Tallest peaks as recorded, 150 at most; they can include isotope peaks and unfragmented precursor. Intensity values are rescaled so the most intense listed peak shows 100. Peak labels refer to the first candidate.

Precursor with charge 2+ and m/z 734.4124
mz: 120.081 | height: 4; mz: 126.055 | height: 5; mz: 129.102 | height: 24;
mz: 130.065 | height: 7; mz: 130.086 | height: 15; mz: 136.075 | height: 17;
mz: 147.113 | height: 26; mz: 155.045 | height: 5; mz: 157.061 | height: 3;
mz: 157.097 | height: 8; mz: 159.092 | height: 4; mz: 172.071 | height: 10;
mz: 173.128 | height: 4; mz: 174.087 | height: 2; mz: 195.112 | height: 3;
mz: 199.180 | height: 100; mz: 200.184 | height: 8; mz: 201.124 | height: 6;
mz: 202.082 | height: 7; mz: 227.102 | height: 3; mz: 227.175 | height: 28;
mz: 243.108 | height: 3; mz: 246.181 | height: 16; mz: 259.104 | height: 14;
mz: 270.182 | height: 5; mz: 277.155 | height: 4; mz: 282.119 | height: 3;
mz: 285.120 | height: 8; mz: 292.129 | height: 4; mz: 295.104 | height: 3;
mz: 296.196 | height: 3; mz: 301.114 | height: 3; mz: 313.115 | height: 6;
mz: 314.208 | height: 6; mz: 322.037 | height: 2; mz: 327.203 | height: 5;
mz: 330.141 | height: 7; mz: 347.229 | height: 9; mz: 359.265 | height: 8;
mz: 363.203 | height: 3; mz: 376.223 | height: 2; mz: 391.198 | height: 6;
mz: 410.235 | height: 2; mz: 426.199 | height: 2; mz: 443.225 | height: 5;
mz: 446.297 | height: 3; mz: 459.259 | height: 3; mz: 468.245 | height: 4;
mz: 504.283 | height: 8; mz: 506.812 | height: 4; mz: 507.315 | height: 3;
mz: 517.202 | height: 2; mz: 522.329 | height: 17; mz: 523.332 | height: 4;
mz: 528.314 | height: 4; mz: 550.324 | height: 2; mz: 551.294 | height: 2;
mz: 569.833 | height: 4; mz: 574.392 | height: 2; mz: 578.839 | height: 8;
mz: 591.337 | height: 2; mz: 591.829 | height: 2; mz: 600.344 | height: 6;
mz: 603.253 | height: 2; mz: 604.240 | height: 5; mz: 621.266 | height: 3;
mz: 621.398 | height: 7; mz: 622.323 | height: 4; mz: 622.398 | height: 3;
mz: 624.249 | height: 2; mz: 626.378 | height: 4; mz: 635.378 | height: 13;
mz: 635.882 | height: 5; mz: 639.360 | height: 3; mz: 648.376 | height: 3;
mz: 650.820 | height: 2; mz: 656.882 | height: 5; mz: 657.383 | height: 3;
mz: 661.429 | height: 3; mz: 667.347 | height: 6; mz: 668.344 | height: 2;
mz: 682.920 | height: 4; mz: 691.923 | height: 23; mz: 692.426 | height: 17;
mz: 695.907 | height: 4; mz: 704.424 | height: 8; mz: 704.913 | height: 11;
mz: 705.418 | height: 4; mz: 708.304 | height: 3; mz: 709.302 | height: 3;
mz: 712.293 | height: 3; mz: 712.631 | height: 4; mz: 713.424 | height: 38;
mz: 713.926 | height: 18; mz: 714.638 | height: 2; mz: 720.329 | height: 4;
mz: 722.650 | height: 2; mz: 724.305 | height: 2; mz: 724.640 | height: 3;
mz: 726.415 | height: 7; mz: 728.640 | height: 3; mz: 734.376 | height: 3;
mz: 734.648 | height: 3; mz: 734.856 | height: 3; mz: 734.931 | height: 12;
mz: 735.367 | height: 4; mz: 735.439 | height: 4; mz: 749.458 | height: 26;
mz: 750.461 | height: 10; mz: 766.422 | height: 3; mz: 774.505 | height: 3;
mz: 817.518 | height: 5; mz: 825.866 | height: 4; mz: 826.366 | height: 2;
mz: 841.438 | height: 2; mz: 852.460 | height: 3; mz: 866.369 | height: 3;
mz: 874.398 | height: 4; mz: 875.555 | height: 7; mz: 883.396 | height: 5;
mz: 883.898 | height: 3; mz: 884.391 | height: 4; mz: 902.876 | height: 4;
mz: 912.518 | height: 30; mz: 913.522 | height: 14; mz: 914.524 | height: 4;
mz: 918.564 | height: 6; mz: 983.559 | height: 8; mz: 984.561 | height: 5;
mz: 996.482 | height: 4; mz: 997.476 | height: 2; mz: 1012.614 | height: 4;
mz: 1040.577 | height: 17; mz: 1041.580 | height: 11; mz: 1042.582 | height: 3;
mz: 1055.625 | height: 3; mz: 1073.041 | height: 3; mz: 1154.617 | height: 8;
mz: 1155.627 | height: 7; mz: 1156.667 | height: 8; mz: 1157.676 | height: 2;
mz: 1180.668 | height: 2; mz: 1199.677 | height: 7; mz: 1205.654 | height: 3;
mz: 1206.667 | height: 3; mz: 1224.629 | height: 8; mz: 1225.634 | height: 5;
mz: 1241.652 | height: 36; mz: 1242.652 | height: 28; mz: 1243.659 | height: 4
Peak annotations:
* 147.11 = y1 +K
* 246.18 = y2 +V
* 359.27 = y3 +L
* 522.33 = y4 +Y
* 621.40 = y5 +V
* 749.46 = y7 +GA
* 912.52 = y8 +Y
* 983.56 = y9 +A
* 1040.58 = y10 +G
* 1154.62 = y11 +N
* 1241.65 = y12 +S
* 227.18 = b2 +LI
* 314.21 = b3 +S
* 129.10 = y1-H2O
* 130.09 = y1-NH3
* 1224.63 = y12-NH3
* 296.20 = b3-H2O
* 410.24 = b4-H2O
* 468.25 = b5-NH3
* 199.18 = a2
* 172.07 = int NG
* 173.13 = int IS-CO
* 174.09 = int SN-CO
* 201.12 = int IS
* 202.08 = int SN
* 243.11 = int NGA
* 259.10 = int SNG
* 277.16 = int YL
* 292.13 = int GAY
* 330.14 = int SNGA
* 376.22 = int VYL
* 391.20 = int YGAV
* 136.08 = immonium Y
* 200.18 = a2 13C
* 523.33 = y4 13C
* 622.40 = y5 13C
* 750.46 = y7 13C
* 913.52 = y8 13C
* 914.52 = y8 13C2
* 984.56 = y9 13C
* 1041.58 = y10 13C
* 1042.58 = y10 13C2
* 1155.63 = y11 13C
* 1225.63 = y12-NH3 13C
* 1242.65 = y12 13C
* 1243.66 = y12 13C2
Candidate peptides: {"LISNGAYGAVYLVK": "near certain"}
Calculated mass: 1466.8133 Da
Mass error: -2.1 ppm
From protein: non-specific serine/threonine protein kinase (LOC113498080, A0A7E5VZN1)
Location: 473-486
Taxon: Trichoplusia ni

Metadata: Sample from Trichoplusia ni. The protease here was trypsin. MS/MS on Orbitrap Exploris 480, fragmentation by HCD.